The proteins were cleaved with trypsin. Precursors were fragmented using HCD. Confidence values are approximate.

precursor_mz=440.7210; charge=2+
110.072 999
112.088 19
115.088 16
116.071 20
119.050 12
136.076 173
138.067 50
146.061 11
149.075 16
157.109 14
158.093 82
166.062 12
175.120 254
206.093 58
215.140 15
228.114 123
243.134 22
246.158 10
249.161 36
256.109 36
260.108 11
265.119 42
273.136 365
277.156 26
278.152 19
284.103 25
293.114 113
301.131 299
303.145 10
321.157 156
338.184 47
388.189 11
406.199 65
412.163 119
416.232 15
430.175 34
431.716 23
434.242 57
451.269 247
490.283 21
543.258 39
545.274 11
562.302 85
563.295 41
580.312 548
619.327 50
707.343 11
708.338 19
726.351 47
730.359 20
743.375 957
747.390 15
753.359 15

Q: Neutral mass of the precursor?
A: By the relation M = (m/z − 1.00728) × 2, M is 879.427 Da.

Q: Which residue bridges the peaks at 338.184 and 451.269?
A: The gap is 113.085, which matches leucine or isoleucine (L/I), residue mass 113.084.

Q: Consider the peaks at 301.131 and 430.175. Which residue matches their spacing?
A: They sit 129.044 apart, and that matches glutamate (E) (residue mass 129.043).

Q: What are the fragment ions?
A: 175.12 y1 | 338.18 y2 | 451.27 y3 | 580.31 y4 | 743.38 y5 | 301.13 b2 | 430.18 b3 | 543.26 b4 | 157.11 y1-H2O | 158.09 y1-NH3 | 321.16 y2-NH3 | 434.24 y3-NH3 | 562.30 y4-H2O | 726.35 y5-NH3 | 412.16 b3-H2O | 273.14 a2 | 431.72 precursor-H2O^2+ | 215.14 int EL-CO | 243.13 int EL | 249.16 int LY-CO | 265.12 int YE-CO | 277.16 int LY | 293.11 int YE | 388.19 int YEL-H2O | 406.20 int YEL | 110.07 Imm-H | 112.09 Imm-R-NH3 | 136.08 Imm-Y

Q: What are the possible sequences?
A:
1. HYELYR: 99%

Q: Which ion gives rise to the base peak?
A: m/z 110.072 is labelled Imm-H, which refers to the immonium ion of histidine.

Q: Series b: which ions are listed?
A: b2, b3 and b4.